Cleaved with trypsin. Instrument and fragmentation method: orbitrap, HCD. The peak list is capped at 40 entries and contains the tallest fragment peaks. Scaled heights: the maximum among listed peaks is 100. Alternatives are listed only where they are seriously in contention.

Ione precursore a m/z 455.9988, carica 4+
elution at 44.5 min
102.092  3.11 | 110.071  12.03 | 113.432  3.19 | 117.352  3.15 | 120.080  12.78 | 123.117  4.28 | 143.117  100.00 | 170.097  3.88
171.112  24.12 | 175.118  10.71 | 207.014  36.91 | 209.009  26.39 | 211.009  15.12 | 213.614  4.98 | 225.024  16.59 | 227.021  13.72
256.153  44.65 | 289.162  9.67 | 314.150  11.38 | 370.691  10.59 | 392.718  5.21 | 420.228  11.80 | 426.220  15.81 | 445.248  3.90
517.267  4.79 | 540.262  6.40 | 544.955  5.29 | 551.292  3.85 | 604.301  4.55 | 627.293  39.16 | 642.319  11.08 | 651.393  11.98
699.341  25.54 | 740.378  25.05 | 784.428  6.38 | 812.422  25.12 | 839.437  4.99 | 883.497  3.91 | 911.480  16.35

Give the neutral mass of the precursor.
Neutral mass = 4 × (m/z − 1.00728) = 1819.966 Da.

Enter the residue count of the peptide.
The peptide is 18 residues long.

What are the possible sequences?
AVVDRGVDGIVLSNHGGR - 99%

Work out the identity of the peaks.
y_1: 175.118
y_3: 289.162
y_4: 426.220
y_4^2: 213.614
y_5: 540.262
y_6: 627.293
y_6^2: 314.150
y_7: 740.378
y_7^2: 370.691
y_8: 839.437
y_8^2: 420.228
b_2: 171.112
b_8: 812.422
a_2: 143.117
a_8: 784.428
immonium H: 110.071

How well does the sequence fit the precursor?
With a calculated m/z of 455.9986, the error comes to +0.4 ppm.

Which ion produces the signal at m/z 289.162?
For m/z 289.162, the assignment is y_3: the last 3 residues (GGR), charge 1+.

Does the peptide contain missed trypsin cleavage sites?
The enzyme failed to cut after R5, giving a count of 1.